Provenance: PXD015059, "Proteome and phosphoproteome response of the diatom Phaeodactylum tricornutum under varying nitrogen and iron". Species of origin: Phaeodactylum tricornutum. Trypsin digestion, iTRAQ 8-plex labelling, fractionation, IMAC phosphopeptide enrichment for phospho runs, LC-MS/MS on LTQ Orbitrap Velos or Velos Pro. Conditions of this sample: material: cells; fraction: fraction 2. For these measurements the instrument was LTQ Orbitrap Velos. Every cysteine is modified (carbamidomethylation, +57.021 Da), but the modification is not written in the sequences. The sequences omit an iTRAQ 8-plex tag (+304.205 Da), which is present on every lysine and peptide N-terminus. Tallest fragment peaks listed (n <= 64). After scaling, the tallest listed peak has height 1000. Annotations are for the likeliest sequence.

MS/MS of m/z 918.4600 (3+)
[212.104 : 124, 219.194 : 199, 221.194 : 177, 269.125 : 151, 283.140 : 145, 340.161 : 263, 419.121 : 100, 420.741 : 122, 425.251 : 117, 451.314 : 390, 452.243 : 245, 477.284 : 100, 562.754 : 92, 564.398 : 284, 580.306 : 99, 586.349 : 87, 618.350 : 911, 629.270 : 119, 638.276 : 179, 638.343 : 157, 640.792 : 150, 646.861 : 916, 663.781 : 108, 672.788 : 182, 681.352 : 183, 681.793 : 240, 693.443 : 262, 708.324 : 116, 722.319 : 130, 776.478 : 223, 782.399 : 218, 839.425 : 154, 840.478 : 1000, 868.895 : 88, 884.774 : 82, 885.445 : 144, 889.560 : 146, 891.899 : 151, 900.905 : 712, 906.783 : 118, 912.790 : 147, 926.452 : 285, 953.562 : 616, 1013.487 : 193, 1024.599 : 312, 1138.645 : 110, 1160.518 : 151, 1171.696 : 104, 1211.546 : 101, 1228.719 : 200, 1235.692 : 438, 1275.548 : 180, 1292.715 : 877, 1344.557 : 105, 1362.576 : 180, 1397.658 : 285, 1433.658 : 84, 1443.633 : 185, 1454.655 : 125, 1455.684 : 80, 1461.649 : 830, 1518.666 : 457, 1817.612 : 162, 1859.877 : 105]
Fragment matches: y1 +K (451.314) | y2 +L (564.398) | y3 +E (693.443) | y4 +M[+15.9949] (840.478) | y4(2+) (420.741) | y5 +I (953.562) | y5(2+) (477.284) | y6 +A (1024.599) | y7 +N (1138.645) | y8 +P (1235.692) | y8(2+) (618.350) | y9 +G (1292.715) | y9(2+) (646.861) | b1 +M[+15.9949] (452.243) | b2 +Q (580.306) | b3 +T (681.352) | b4 +T (782.399) | b5 +G (839.425) | b6 +S (926.452) | b7 +S (1013.487) | b8 +M[+15.9949] (1160.518) | b9 +D (1275.548) | b10 +S (1362.576) | b11 +V (1461.649) | b12 +G (1518.666) | y4-64 (776.478) | y5-64 (889.560) | y8-64 (1171.696) | y8-64(2+) (586.349) | y9-64 (1228.719) | y9-17(2+) (638.343) | b9-64 (1211.546) | b10-18 (1344.557) | b11-64 (1397.658) | b11-18 (1443.633) | b12-64 (1454.655) | a11 (1433.658) | int PN (212.104) | int GPN (269.125) | int PNA (283.140) | int GPNA (340.161)
Matches:
1. M[+15.9949]QTTGSSM[+15.9949]DSVGPNAIM[+15.9949]ELK [very high, 99%]
Molecular formula: C99[13C]14H193N29[15N]2O41S3 | Monoisotopic mass: 2752.3543 Da | Precursor mass error: +1.4 ppm | Explained intensity: 76% | Measured neutral mass: 2752.358 Da | Stretches of unproven order: none